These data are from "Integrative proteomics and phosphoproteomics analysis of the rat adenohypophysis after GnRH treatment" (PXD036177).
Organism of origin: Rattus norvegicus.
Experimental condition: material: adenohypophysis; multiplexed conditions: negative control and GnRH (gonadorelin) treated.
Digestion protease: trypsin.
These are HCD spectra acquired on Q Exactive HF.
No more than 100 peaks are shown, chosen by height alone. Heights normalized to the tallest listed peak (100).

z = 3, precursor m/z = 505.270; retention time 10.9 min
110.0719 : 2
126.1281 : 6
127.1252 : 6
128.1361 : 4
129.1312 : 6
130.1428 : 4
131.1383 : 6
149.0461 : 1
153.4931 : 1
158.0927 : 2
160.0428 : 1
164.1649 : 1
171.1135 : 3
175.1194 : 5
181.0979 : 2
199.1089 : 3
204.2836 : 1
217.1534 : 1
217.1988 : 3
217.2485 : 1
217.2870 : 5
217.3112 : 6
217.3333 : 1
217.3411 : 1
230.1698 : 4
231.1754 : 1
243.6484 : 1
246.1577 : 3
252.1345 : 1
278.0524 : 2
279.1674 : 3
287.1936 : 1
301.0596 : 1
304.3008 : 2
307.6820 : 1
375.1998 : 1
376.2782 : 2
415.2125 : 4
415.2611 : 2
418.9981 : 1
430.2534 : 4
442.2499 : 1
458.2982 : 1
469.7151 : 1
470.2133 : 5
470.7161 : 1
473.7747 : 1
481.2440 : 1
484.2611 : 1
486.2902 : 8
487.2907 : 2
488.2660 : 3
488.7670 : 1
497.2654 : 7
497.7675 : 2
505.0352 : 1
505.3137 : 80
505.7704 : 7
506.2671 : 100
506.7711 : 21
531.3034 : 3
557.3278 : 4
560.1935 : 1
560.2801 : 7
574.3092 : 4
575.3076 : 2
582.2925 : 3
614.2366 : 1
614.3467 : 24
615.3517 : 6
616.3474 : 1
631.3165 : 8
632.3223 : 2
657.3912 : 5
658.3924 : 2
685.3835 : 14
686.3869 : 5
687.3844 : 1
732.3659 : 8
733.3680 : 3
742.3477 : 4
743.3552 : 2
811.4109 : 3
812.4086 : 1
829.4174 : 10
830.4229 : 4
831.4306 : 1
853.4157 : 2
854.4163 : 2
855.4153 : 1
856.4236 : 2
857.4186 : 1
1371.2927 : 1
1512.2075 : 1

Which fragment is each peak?
y1 +R 175.1194
y2 +A 246.1577
y3 +E 375.1998
y4(2+) +Q 252.1345
y5 +G 560.2801
y6 +A 631.3165
y7 +T 732.3659
y8 +P 829.4174
y8(2+) 415.2125
b1 +(+229.16)-G 287.1936
b3 +QA 486.2902
b4 +A 557.3278
b5 +G 614.3467
b6 +A 685.3835
y1-17 158.0927
y8-18 811.4109
a3 458.2982
a6 657.3912
PT-28 internal 171.1135
PT-18 internal 181.0979
PT internal 199.1089
whole tag 230.1698
tag reporter 126.1281
tag reporter 127.1252
tag reporter 128.1361
tag reporter 129.1312
tag reporter 130.1428
tag reporter 131.1383
whole tag 13C 231.1754
b3 13C 487.2907
b5 13C 615.3517
y6 13C 632.3223
a6 13C 658.3924
b6 13C 686.3869
b6 13C2 687.3844
y7 13C 733.3680
y8-18 13C 812.4086
y8 13C 830.4229
y8 13C2 831.4306

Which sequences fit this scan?
(+229.16)-GQAAGAPTAGQEAR
Certainty: almost certain

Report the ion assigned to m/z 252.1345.
The m/z 252.1345 peak is y4(2+), meaning the last 4 residues (QEAR), charge 2+.

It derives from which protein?
POP1 homolog, ribonuclease P/MRP subunit (Pop1, D4AE75), residues 950 to 963.